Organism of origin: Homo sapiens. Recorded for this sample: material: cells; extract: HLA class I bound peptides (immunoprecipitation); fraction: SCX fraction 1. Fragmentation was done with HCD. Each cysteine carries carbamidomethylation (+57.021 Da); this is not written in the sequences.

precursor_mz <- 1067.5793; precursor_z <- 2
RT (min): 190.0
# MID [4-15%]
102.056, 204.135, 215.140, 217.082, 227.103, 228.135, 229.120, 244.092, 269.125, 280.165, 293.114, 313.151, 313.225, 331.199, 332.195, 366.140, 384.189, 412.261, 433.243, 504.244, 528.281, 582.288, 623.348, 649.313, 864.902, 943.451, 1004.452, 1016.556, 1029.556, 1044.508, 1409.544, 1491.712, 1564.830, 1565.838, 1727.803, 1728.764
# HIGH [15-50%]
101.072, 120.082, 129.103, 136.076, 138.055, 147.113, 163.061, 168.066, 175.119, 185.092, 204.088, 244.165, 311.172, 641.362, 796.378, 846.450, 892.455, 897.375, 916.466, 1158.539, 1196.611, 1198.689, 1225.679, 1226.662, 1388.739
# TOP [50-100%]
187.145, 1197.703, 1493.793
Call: LGGLTQAPGNPVLAVQ(deam)INQDK
Confidence: fairly confident
Lower-ranked matches: none close
Modifications: deamidation on Q16
Chemical formula: C93H156N26O31
Calculated mass: 2133.1430 Da
Mass error: +0.5 ppm
Explained intensity: 31%
Protein: Splicing factor U2AF 65 kDa subunit (U2AF2, P26368)
Measured neutral mass: 2133.144 Da
Annotation:
101.07	imm. Q
129.10	y1-H2O
147.11	y1
228.14	b3
269.13	int. PGN
311.17	int. NPV
504.24	y4
623.35	b7-H2O
641.36	b7
892.46	b10-NH3
916.47	y8
1029.56	y9
1225.68	y11
1493.79	y14
1564.83	y15
1565.84	y15 M+1